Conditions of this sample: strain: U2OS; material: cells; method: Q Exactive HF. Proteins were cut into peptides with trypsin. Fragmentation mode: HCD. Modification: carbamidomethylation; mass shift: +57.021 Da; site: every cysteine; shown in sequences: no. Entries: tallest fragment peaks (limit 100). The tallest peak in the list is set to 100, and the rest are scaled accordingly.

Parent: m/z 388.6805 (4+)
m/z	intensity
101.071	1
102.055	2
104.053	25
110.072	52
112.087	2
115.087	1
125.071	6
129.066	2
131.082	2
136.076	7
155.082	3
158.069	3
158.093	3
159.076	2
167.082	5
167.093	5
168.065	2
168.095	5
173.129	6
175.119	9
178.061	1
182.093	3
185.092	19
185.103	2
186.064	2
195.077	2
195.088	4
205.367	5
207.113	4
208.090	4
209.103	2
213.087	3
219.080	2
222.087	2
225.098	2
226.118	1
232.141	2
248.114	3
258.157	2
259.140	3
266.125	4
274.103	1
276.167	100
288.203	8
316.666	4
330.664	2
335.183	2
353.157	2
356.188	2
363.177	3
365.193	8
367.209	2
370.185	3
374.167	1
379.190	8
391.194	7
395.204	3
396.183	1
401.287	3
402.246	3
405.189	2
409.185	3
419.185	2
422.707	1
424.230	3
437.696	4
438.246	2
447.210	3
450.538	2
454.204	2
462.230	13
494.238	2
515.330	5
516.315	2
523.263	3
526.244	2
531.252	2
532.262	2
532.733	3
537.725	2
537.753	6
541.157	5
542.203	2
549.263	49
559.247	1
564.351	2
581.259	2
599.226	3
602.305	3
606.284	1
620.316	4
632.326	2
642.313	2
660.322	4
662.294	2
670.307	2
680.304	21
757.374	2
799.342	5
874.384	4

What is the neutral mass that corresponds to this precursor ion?
1550.693 Da, where the mass equals 4 times (m/z − 1.00728).

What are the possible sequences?
DPGAHSLGHMSADTR
Confidence: 99%

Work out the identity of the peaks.
276.167 y_2
110.072 imm. H
549.263 y_5
104.053 imm. M
680.304 y_6
185.092 a_2
462.230 y_4
175.119 y_1
391.194 y_3
537.753 y_10++
167.093 internal GH-CO
195.088 internal GH
437.696 y_8++
266.125 internal GAH
874.384 y_8
158.093 y_1-NH3
395.204 internal HSLG
259.140 y_2-NH3
447.210 y_13+++
363.177 internal PGAH
155.082 internal PG
409.185 y_7++
213.087 b_2
129.066 internal GA
219.080 internal MS
662.294 y_6-H2O
494.238 y_9++
225.098 internal HS
531.252 y_5-H2O
195.077 b_2-H2O
159.076 internal SA
112.087 imm. R-NH3
209.103 internal AH
353.157 internal GAHS
258.157 y_2-H2O
581.259 b_12++
131.082 internal SA-CO
670.307 y_13++
274.103 internal SAD
101.071 internal GA-CO
226.118 internal PGA
374.167 y_3-NH3
606.284 y_11++